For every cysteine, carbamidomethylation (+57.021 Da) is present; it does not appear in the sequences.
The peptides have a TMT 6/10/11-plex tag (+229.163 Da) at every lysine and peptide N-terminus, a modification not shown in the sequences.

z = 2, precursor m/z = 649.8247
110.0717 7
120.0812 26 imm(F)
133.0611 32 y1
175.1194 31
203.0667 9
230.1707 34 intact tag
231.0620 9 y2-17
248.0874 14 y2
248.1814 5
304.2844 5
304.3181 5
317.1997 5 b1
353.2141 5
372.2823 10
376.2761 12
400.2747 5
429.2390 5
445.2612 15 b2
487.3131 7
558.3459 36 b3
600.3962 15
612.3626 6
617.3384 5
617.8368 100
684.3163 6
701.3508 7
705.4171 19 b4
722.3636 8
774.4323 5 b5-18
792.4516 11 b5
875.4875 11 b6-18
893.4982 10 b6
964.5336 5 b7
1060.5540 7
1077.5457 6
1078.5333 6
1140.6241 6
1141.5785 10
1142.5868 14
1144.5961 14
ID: SQIFSTASDN (prob. 99%)
Error: -0.3 ppm | Explained intensity: 42% | Bonds covered: 9 of 9 | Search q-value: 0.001 | Taxon: Rattus norvegicus | Precursor neutral mass: 1297.635 Da | Specificity: one end was not made by the enzyme | Order not fixed by the main ion series: none

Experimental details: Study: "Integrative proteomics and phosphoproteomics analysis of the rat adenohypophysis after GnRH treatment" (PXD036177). Sample origin: Rattus norvegicus. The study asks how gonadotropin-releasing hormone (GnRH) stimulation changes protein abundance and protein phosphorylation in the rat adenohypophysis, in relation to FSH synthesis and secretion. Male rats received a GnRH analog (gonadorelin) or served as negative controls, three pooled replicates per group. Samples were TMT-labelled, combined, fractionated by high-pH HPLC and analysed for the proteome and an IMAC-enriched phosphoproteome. Sample conditions: material: adenohypophysis; multiplexed conditions: negative control and GnRH (gonadorelin) treated. Protease: trypsin. Run on Q Exactive HF, fragmented with HCD.